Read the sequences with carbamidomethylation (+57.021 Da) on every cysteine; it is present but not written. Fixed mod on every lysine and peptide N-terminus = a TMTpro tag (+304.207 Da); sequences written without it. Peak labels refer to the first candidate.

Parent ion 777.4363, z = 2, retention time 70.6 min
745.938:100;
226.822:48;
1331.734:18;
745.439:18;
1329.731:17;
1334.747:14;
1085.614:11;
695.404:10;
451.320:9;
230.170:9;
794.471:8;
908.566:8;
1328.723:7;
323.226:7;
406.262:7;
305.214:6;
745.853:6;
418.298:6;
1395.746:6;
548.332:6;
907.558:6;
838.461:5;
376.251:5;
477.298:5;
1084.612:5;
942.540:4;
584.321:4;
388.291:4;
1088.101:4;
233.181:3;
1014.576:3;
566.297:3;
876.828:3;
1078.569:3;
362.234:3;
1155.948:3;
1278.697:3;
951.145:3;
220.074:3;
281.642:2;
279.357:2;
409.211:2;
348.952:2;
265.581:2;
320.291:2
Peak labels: 745.439 precursor-CH4SO^2; 695.404 b4; 794.471 b5; 406.262 b1; 305.214 tag ion; 548.332 b3; 907.558 b6; 477.298 b2; 1084.612 y10-CH4SO; 942.540 y8-CH4SO; 566.297 y10-NH3^2
First choice: TAAFVIPVM[Oxidation]ER
P(correct): 90%
Next best: none
Chemical formula: C64[13C]7H117N15[15N]2O19S; Monoisotopic mass: 1552.8608 Da; Bonds covered: 6 of 10; Source protein: ATP-dependent RNA helicase (rhlB, Q6MHS8); Location: 52-62; Measured neutral mass: 1552.858 Da; Order not fixed by the main ion series: P7-R11

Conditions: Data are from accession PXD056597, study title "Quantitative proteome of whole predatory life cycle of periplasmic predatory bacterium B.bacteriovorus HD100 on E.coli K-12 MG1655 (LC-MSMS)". The sample was prepared from Bdellovibrio bacteriovorus HD100. Sample details: strain: HD100 and K-12 MG1655; material: cell pellet; genotype: wild type; medium: Ca/HEPES buffer. Digestion: trypsin. Measurements were performed with Orbitrap Fusion Lumos as the instrument.